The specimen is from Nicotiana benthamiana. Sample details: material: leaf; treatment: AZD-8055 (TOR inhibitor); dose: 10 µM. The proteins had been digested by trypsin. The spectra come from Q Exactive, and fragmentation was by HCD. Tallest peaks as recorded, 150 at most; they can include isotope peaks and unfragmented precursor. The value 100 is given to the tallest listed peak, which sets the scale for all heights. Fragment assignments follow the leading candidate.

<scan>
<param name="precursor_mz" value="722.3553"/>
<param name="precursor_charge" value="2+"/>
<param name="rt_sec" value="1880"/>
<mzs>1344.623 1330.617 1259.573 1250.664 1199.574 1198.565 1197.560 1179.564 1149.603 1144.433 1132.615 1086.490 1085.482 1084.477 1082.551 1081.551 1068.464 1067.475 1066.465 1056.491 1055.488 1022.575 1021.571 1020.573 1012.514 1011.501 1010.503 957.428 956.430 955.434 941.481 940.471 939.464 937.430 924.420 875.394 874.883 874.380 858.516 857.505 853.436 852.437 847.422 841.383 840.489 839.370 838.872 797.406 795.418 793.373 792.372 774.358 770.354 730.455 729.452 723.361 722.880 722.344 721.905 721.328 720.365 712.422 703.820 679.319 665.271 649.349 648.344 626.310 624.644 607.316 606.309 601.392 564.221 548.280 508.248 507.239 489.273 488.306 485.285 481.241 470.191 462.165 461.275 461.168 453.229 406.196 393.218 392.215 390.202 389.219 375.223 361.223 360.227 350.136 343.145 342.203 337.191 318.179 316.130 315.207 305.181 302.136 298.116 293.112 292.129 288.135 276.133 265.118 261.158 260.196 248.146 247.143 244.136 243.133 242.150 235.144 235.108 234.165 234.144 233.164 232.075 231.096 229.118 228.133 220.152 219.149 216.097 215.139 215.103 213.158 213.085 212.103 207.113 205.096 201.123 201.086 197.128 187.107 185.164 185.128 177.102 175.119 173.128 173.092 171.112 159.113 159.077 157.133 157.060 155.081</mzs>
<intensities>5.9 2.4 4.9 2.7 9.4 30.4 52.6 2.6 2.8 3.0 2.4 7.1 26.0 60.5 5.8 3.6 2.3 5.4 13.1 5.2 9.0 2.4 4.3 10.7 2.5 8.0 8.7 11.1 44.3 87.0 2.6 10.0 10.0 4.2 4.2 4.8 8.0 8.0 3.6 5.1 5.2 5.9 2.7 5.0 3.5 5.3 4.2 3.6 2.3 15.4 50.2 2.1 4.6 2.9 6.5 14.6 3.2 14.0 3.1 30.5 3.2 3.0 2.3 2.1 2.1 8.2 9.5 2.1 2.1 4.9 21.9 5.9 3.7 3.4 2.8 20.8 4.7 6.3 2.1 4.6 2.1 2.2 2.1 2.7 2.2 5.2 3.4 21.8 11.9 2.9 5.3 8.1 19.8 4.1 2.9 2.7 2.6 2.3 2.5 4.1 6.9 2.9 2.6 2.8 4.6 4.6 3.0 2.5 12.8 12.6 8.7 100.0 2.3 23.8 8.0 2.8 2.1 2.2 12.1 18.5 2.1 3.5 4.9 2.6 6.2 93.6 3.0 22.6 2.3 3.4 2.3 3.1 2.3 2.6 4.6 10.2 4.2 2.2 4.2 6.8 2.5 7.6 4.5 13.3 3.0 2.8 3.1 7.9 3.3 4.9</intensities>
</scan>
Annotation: 159.08 -> int(SA); 187.11 -> int(DV-CO); 207.11 -> int(YA-CO); 215.10 -> int(DV); 215.14 -> int(LE-CO); 219.15 -> a2; 220.15 -> a2 M+1; 233.16 -> int(FL-CO); 234.14 -> y2; 234.17 -> int(FL-CO) M+1; 235.11 -> int(YA); 243.13 -> int(LE); 244.14 -> int(LE) M+1; 247.14 -> b2; 248.15 -> b2 M+1; 261.16 -> int(FL); 265.12 -> int(EY-CO); 293.11 -> int(EY); 302.14 -> int(VDS); 305.18 -> y3; 350.14 -> int(YAD); 360.23 -> b3; 390.20 -> int(FLE); 392.22 -> y4; 393.22 -> y4 M+1; 406.20 -> int(LEY); 461.28 -> a4; 489.27 -> b4; 507.24 -> y5; 606.31 -> y6; 607.32 -> y6 M+1; 774.36 -> y8-H2O; 792.37 -> y8; 793.37 -> y8 M+1; 937.43 -> y9-H2O; 955.43 -> y9; 956.43 -> y9 M+1; 957.43 -> y9 M+2; 1066.47 -> y10-H2O; 1067.48 -> y10-H2O M+1; 1084.48 -> y10; 1085.48 -> y10 M+1; 1086.49 -> y10 M+2; 1197.56 -> y11; 1198.57 -> y11 M+1; 1199.57 -> y11 M+2; 1344.62 -> y12
Likeliest peptide: VFLEYADVDSASK
Confidence: 99%
Modifications: none | Elemental formula: C65H98N14O23 | Calculated mass: 1442.6929 Da | Error: +2.2 ppm | Cleavages seen: 10 of 12 | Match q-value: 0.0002 | Precursor neutral mass: 1442.696 Da | Order taken from the database: A6-D7, S12-K13